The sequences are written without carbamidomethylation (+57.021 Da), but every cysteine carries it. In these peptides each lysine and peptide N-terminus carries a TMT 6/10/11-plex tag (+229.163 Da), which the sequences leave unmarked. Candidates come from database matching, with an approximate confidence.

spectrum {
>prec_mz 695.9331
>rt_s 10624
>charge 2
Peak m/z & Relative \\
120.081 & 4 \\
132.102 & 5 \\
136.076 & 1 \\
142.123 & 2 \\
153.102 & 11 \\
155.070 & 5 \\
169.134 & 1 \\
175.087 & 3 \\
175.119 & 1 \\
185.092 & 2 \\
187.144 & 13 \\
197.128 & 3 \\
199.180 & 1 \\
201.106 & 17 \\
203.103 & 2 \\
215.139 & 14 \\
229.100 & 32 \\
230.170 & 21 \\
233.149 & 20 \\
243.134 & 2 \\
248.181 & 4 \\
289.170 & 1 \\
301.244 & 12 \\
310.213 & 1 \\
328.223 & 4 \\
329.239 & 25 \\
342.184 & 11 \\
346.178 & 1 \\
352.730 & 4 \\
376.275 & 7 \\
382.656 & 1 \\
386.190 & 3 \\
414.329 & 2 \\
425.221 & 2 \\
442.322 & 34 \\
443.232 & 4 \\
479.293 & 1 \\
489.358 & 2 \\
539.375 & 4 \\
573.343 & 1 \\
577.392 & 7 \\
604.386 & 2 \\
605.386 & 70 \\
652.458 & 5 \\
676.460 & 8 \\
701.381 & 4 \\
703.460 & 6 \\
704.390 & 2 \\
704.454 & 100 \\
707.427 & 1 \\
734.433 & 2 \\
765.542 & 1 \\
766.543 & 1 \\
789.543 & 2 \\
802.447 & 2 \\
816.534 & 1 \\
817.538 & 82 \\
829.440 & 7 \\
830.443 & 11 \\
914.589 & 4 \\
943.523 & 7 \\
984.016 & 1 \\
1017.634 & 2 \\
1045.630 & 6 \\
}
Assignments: 132.102 y1 +I; 233.149 y2 +T; 329.239 b1 +V; 442.322 b2 +I; 605.386 b3 +Y; 704.454 b4 +V; 817.538 b5 +L; 914.589 b6 +P; 1045.630 b7 +M; 215.139 y2-H2O; 328.223 y3-H2O; 301.244 a1; 414.329 a2; 577.392 a3; 676.460 a4; 789.543 a5; 1017.634 a7; 201.106 internal PM-CO; 229.100 internal PM; 310.213 internal VLP; 342.184 internal LPM; 346.178 internal MLT; 443.232 internal PMLT; 136.076 imm(Y); 230.170 tag ion
Possible identities:
- VIYVLPMLTI, probability 99%
Mods: only the fixed ones
Molecular formula: C65[13C]4H116N11[15N]O15S
Precursor error: +0.6 ppm
Bonds covered: 9 of 9
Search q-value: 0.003
Taxon: Homo sapiens
Neutral mass: 1389.852 Da
Residues the ladder does not order: none

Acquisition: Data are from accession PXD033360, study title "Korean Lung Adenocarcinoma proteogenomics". The sample material stems from Homo sapiens. The sample: material: lung tissue; clinical group: never-smoker lung adenocarcinoma without EGFR or ALK alteration; extract: tryptic peptides, high-pH reversed-phase fraction, global proteome; fraction: 10. The protease here was trypsin. MS/MS on Q Exactive, fragmentation by HCD.